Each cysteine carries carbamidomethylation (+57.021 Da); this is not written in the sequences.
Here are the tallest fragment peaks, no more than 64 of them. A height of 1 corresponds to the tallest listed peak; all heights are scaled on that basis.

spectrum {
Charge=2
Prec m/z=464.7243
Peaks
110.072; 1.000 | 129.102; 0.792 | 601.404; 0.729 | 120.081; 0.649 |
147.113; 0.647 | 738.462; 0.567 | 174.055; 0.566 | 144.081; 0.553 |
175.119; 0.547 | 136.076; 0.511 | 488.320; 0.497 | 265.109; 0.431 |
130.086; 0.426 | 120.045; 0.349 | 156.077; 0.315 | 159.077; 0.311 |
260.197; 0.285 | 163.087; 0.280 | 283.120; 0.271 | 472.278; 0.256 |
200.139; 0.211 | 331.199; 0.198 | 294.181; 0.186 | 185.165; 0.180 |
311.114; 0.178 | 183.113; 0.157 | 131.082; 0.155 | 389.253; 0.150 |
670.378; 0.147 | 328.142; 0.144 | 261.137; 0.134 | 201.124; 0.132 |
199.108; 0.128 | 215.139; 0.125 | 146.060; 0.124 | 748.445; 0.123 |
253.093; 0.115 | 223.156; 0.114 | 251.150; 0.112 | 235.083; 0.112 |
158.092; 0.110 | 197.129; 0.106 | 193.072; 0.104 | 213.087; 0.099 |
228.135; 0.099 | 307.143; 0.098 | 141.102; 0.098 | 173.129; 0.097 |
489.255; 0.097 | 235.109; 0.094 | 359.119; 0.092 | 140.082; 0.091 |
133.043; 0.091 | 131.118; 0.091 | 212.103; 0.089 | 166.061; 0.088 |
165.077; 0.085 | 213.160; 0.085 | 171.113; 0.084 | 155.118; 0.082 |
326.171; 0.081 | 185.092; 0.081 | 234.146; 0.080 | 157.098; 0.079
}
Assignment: no confident match
Precursor neutral mass: 927.434 Da

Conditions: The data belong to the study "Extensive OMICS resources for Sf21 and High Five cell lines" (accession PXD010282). Species in the dataset: Spodoptera frugiperda and Trichoplusia ni. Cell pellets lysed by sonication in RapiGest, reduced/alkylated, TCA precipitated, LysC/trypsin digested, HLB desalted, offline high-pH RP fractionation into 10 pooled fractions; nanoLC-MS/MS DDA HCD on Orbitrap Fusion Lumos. Sample details: strain: Sf21; material: cells; extract: tryptic peptides, high pH reversed-phase prefractionated; method: MaxQuant Andromeda peak list, HCD FTMS. The sample was digested using trypsin. Charge deconvolution was applied to those fragments whose charge was readable.